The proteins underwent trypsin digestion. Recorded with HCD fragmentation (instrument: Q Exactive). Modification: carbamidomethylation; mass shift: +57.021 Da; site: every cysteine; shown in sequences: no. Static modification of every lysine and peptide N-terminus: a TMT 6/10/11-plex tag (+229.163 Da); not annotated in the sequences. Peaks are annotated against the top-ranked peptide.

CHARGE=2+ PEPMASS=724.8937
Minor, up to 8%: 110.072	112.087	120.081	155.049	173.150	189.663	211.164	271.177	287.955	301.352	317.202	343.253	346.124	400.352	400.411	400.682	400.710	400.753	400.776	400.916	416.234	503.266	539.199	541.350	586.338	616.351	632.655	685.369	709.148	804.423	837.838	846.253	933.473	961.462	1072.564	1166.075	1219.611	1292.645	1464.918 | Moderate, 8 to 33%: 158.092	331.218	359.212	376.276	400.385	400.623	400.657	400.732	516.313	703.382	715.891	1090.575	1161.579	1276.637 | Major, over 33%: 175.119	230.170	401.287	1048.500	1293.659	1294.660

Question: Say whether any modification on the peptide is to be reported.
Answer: No reportable modification.

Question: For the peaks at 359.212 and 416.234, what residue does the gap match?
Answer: The peaks are 57.022 apart, matching glycine (G) with residue mass 57.021.

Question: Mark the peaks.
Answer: y1 at 175.119, y3 at 401.287, y4 at 516.313, y10 at 1090.575, b1 at 359.212, b2 at 416.234, b3 at 503.266, b4 at 616.351, b5 at 703.382, b6 at 804.423, b7 at 933.473, b8 at 1048.500, b9 at 1161.579, y1-NH3 at 158.092, y2-NH3 at 271.177, y10-H2O at 1072.564, b5-H2O at 685.369, a1 at 331.218, parent-H2O^2 at 715.891, internal TED at 346.124, immonium R-NH3 at 112.087, whole tag at 230.170

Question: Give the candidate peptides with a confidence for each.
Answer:
#1 EGSLSTEDLLR | 0.99